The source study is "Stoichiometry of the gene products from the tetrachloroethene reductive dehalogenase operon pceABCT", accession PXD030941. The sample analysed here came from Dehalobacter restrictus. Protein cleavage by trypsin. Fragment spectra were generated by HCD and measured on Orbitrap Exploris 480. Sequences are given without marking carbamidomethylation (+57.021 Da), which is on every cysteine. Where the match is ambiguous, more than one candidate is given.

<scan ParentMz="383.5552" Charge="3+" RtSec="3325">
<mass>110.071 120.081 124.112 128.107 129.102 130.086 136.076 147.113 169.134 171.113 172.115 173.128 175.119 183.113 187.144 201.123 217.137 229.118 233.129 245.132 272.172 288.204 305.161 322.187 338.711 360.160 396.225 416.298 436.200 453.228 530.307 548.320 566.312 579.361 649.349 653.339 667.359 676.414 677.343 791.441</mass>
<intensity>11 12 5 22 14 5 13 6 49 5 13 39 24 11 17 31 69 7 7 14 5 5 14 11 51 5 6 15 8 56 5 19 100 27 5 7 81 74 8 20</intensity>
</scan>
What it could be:
  LMIDPYLRK: 0.99
Modified residues: none; Formula: C53H89N13O13S; Calculated mass: 1147.6424 Da; Error: +1.2 ppm; Share of listed intensity explained: 36%; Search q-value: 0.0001; Protein: UPF0173 metal-dependent hydrolase GQ588_09280 (GQ588_09280, A0A857DJY8); Measured neutral mass: 1147.644 Da
Explained peaks: 147.113: y1; 416.298: y3; 579.361: y4; 676.414: y5; 338.711: y5(2+); 791.441: y6; 396.225: y6(2+); 245.132: b2; 129.102: y1-H2O; 130.086: y1-NH3; 217.137: a2; 360.160: int(MID); 530.307: int(PYLR); 136.076: imm(Y)